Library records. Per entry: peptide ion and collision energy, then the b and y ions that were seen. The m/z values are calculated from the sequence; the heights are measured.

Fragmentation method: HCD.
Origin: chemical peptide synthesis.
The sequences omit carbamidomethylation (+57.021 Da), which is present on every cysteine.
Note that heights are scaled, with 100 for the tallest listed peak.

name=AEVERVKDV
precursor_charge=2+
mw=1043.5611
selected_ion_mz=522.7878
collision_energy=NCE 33
#Mass,Height,ion
201.0870,85,b2
233.1132,22,y2
300.1554,10,b3
361.2082,10,y3
373.2138,9,y6(2+)
422.7480,33,y7(2+)
464.2484,40,b8(2+)
487.2693,19,y8(2+)
585.2991,12,b5
616.3777,19,y5
684.3675,12,b6
745.4203,62,y6
812.4625,43,b7
844.4887,100,y7
927.4894,13,b8
973.5313,15,y8

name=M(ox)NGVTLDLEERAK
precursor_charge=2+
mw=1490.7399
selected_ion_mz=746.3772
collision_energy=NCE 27
#Mass,Height,ion
147.1128,5,y1
262.0856,15,b2
319.1071,17,b3
374.2510,6,y3
418.1755,26,b4
503.2936,19,y4
615.8381,8,y11(2+)
632.3362,16,y5
637.8059,5,b11(2+)
672.8595,5,y12(2+)
673.3245,6,b12(2+)
745.4203,27,y6
860.4472,29,y7
973.5313,30,y8
1074.5790,100,y9
1173.6473,6,y10
1230.6688,23,y11

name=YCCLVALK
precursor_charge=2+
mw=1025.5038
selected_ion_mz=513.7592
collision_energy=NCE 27
#Mass,Height,ion
147.1128,15,y1
260.1969,8,y2
324.1013,33,b2
331.2340,21,y3
430.3024,11,y4
432.2275,29,y7(2+)
484.1319,7,b3
543.3865,14,y5
597.2159,5,b4
696.2844,3,b5
703.4171,100,y6
767.3215,5,b6
863.4478,48,y7
880.4056,3,b7